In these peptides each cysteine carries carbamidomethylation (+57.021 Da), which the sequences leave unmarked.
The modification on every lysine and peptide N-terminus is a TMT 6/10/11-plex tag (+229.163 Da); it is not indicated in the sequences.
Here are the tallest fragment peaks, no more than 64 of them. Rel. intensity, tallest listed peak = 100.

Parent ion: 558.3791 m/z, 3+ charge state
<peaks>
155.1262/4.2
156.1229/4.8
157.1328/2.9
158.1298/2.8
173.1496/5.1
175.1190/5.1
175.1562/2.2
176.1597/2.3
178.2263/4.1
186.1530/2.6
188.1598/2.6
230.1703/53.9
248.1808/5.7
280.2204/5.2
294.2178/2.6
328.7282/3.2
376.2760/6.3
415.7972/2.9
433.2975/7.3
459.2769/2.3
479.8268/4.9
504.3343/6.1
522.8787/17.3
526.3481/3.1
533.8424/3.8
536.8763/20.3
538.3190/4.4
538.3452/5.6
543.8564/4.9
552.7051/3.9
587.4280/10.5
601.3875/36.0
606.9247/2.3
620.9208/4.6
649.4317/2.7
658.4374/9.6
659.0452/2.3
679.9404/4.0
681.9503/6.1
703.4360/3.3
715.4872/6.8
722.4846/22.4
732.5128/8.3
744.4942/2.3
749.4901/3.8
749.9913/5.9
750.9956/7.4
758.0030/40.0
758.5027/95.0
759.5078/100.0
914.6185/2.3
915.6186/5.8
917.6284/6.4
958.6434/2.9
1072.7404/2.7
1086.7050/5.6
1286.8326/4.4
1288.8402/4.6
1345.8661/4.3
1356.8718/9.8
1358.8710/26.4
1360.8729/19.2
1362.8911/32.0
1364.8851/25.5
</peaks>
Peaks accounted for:
y1	376.2760
y2	433.2975
y3	504.3343
y4	601.3875
y5	958.6434
y5^2+	479.8268
y6	1086.7050
y6^2+	543.8564
b1	587.4280
b1^2+	294.2178
b2	715.4872
b3	1072.7404
b3^2+	536.8763
b5^2+	620.9208
b6^2+	649.4317
precursor-NH3^3+	552.7051
intact tag	230.1703
Best match: KQKPAGK (99%)
PTMs: only the fixed ones; Formula: C65[13C]16H141N15[15N]4O17; Monoisotopic mass: 1672.1171 Da; Error: -1.0 ppm; Share of listed intensity explained: 25%; Bonds covered: 6 of 6; Protein's organism: Mus musculus; Observed mass: 1672.115 Da; Residues the ladder does not order: none

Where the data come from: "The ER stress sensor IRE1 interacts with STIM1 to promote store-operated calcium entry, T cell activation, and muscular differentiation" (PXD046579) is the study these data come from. This one is from Mus musculus. The sample: strain: mouse embryonic fibroblasts; material: cells; medium: 25 mM glucose medium; extract: Fe-NTA phosphopeptide enrichment; mixed genotypes: IRE1 knockout and IRE1 knockout with IRE1-HA re-expression. The sample was digested using trypsin. For these measurements the instrument was Orbitrap Fusion Lumos and fragmentation was done by HCD.